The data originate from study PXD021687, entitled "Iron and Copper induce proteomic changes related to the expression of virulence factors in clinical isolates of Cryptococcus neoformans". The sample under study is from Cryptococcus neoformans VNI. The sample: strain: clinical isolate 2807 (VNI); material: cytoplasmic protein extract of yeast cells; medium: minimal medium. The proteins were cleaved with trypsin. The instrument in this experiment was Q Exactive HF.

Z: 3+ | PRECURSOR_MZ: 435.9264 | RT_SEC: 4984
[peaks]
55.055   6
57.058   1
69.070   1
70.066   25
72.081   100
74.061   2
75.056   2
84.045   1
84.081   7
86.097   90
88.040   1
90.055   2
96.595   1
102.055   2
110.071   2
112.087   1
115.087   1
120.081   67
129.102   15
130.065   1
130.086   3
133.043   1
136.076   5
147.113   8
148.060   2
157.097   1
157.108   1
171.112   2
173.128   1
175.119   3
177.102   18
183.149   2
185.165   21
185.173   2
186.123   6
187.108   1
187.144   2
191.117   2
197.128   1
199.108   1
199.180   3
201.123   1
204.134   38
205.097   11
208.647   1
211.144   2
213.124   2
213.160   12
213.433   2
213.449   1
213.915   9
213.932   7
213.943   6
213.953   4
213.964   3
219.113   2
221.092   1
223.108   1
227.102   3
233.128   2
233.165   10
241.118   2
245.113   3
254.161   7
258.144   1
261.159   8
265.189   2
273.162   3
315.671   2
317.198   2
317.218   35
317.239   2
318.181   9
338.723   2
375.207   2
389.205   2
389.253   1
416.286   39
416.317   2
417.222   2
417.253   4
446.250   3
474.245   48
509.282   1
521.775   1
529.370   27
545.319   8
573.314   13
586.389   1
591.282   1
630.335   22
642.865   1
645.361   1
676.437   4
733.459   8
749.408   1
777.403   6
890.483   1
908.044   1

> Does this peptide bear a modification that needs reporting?
No, there is none to report.

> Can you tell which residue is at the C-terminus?
It is lysine (K).

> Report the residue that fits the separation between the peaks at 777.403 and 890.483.
They sit 113.080 apart, and that matches leucine or isoleucine (L/I) (residue mass 113.084).

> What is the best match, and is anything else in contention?
RPYGVGFLVIGK (99%)

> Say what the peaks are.
70.066 = immonium P | 72.081 = immonium V | 74.061 = y1++ | 84.081 = immonium K-NH3 | 86.097 = immonium L/I | 112.087 = immonium R-NH3 | 120.081 = immonium F | 129.102 = y1-H2O | 130.086 = y1-NH3 | 136.076 = immonium Y | 147.113 = y1 | 157.097 = internal-GV | 171.112 = internal-IG | 177.102 = internal-GF-CO | 185.165 = internal-LV-CO | 186.123 = y2-H2O | 187.108 = y2-NH3 | 204.134 = y2 | 205.097 = internal-GF | 208.647 = y4++ | 213.160 = internal-LV | 221.092 = internal-YG | 233.165 = internal-FL-CO | 254.161 = b2 | 261.159 = internal-FL | 265.189 = y5++ | 315.671 = b6++ | 317.218 = y3 | 318.181 = internal-GFL | 338.723 = y6++ | 389.205 = b7++ | 416.286 = y4 | 417.222 = b3 | 446.250 = a4 | 474.245 = b4 | 529.370 = y5 | 545.319 = a5 | 573.314 = b5 | 630.335 = b6 | 676.437 = y6 | 733.459 = y7 | 749.408 = a7 | 777.403 = b7 | 890.483 = b8

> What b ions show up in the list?
b2, b3, b4, b5, b6, b7 and b8.